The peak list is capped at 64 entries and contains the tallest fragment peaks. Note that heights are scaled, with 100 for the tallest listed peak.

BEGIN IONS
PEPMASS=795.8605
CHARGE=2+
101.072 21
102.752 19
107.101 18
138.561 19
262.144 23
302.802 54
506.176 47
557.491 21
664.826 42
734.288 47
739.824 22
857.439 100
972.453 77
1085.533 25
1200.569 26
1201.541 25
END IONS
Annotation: 262.144 [y2] | 857.439 [y7] | 972.453 [y8] | 1085.533 [y9] | 1200.569 [y10] | 664.826 [y11++] | 506.176 [b4] | 734.288 [b6] | 1201.541 [b10] | 101.072 [imm Q]
Best match: IC[+45.9877]QDIDPEQLQDK - very strong
Calculated mass: 1589.7065 Da
Explained intensity: 74%
Bonds covered: 7 of 12
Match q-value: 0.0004
Cleavage: one end was not made by the enzyme
Order not shown by the fragments: I1-C2, P7-L10, D12-K13

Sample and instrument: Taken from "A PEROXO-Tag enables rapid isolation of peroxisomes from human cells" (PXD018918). Source organism: Homo sapiens. Sample conditions: strain: HEK293T; material: whole-cell lysate; extract: none (whole-cell digest); pool: Control-PEROXO and HA-PEROXO cells combined, high pH fractionated. Enzyme used for proteolysis: trypsin. Mass spectrometer used: Q Exactive HF-X.